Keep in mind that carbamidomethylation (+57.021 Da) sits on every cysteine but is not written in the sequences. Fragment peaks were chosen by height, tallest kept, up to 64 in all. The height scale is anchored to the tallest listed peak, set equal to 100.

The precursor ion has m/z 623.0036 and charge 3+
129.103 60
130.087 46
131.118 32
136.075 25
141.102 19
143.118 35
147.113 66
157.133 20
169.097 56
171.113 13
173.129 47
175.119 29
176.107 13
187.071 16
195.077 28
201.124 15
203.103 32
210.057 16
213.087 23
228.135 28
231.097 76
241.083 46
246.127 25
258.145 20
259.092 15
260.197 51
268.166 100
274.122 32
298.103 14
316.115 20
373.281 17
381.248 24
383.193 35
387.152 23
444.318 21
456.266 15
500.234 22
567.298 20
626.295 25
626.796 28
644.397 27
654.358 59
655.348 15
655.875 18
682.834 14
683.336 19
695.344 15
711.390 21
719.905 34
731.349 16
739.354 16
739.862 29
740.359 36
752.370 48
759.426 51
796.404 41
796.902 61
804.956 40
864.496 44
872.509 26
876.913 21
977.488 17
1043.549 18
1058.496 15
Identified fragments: 231.097 is a(2), 147.113 is y(1), 129.103 is y(1)-H2O, 260.197 is y(2), 759.426 is y(7), 752.370 is b(7)-H2O, 130.087 is y(1)-NH3, 241.083 is b(2)-H2O, 804.956 is y(15)++, 719.905 is y(13)++, 644.397 is y(6), 872.509 is y(8), 387.152 is internal-DAEA, 711.390 is y(13)-NH3++, 444.318 is y(4), 316.115 is b(3), 655.875 is y(12)++, 373.281 is y(3), 977.488 is b(9)-H2O, 739.354 is b(14)-NH3++, 259.092 is b(2), 695.344 is b(6)-H2O, 298.103 is b(3)-H2O
Rank 1: EEGLQRGPQIDAEALLK
Posterior probability: 99%
Modified residues: none; Molecular formula: C80H135N23O28; Error: +2.3 ppm; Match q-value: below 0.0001; Neutral mass: 1865.989 Da; Order not fixed by the main ion series: R6-Q9, A12-E13

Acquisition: Species in the dataset: Caenorhabditis elegans and Homo sapiens. Proteins were proteolysed with trypsin. Acquisition: HCD on Q Exactive HF.